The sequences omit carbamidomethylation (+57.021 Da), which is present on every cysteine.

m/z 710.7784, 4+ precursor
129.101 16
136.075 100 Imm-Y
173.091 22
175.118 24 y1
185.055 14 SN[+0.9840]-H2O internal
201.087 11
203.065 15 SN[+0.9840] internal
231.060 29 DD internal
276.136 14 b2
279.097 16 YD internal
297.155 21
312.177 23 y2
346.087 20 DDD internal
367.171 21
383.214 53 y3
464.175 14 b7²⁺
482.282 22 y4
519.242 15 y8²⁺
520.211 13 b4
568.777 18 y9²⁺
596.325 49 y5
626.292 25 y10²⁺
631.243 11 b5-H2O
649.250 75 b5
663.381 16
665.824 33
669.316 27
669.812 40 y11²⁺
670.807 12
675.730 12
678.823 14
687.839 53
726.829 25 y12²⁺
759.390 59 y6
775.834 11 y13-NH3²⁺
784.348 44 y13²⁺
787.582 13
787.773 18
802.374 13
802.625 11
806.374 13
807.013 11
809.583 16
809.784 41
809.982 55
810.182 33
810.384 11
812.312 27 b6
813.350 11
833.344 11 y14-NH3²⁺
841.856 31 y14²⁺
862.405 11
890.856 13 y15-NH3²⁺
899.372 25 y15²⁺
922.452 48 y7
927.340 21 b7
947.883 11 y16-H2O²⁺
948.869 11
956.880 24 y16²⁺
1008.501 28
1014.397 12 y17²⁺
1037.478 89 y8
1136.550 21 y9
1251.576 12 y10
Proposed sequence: M[+15.9949]KDEEYDDDDDNSN[+0.9840]VDYYNVAHR at M+1
Est. probability: 85%
PTMs: oxidation on M1 and deamidation on N14
Calculated mass: 2838.0835 Da
Intensity explained: 66%
Bonds covered: 20 of 22
From protein: Transcription regulatory protein SNF2 (SNF2, P22082)
Stretches of unproven order: M1-K2, D3-E4

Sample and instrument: The origin of the sample is Saccharomyces cerevisiae. The study examines how the AT-hook in the catalytic subunit Snf2 regulates yeast SWI/SNF chromatin remodeling activity. Here, purified yeast SWI/SNF bound to nucleosomes was chemically crosslinked and analysed by crosslinking mass spectrometry to map contacts of the AT-hook with the SnAC and ATPase domains and with histones. Proteins were digested with trypsin. Fragmentation was carried out by HCD, with LTQ Orbitrap Elite as the instrument.